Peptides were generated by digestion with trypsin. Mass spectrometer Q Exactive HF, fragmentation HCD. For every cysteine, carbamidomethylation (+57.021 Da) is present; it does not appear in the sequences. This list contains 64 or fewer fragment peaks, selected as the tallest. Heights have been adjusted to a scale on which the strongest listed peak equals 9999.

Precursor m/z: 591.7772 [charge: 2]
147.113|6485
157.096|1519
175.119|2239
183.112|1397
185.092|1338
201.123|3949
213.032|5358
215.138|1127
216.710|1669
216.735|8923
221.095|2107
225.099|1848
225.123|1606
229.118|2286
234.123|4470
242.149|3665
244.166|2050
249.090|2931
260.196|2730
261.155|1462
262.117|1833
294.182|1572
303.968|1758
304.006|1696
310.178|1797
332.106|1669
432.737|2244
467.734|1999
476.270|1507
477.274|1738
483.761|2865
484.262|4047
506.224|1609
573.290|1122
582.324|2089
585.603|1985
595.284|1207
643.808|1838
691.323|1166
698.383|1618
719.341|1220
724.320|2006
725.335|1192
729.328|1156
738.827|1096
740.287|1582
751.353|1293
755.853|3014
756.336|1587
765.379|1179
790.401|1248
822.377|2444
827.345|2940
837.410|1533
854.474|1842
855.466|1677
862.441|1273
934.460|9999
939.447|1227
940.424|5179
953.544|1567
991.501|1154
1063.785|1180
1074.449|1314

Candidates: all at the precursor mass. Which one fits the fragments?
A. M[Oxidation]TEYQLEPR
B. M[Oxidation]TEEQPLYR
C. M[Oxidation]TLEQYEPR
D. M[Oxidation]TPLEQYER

D

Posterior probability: 99%
Peak annotations: y1 +R = 175.12, y4 +QYE = 595.28, y5 +E = 724.32, y6 +L = 837.41, y7 +P = 934.46, y7++ = 467.73, b2 +M[Oxidation]T = 249.09, b2-CH4SO = 185.09, a2 = 221.10